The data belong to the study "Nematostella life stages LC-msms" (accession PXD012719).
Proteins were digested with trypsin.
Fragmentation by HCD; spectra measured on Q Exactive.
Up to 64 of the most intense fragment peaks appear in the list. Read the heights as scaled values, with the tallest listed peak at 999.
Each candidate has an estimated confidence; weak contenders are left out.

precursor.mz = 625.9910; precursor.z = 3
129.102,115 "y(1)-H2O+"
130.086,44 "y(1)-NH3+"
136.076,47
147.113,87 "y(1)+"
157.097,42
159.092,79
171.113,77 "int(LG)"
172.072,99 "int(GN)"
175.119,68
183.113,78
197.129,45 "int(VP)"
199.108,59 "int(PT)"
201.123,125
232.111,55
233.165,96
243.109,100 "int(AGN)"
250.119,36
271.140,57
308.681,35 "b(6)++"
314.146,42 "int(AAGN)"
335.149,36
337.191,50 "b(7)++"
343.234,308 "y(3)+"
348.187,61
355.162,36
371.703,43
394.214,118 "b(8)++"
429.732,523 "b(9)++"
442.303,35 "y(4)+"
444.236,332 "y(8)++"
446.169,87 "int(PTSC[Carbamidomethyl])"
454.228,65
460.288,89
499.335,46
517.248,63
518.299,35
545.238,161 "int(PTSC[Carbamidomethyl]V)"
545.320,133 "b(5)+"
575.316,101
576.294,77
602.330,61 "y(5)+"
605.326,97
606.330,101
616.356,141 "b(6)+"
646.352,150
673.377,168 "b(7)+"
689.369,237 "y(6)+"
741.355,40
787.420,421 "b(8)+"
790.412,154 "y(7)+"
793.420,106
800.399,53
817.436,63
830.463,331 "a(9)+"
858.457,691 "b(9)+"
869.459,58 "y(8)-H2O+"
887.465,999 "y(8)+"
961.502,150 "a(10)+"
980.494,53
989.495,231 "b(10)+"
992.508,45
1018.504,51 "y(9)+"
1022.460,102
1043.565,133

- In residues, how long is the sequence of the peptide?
  18 residues.

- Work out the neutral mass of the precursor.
  By the relation M = (m/z − 1.00728) × 3, M is 1874.951 Da.

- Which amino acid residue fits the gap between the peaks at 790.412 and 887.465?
  Difference 97.053, in line with proline (P) (residue mass 97.053).

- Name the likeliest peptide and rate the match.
  RFLGAAGNAMPTSC[Carbamidomethyl]VPVK (prob. 99%)

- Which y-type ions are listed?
  y1, y3, y4, y5, y6, y7, y8 and y9.

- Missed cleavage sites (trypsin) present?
  Uncut after R1; total 1.

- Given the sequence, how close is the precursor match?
  The m/z should be 625.9904 in theory, so the error is +0.9 ppm.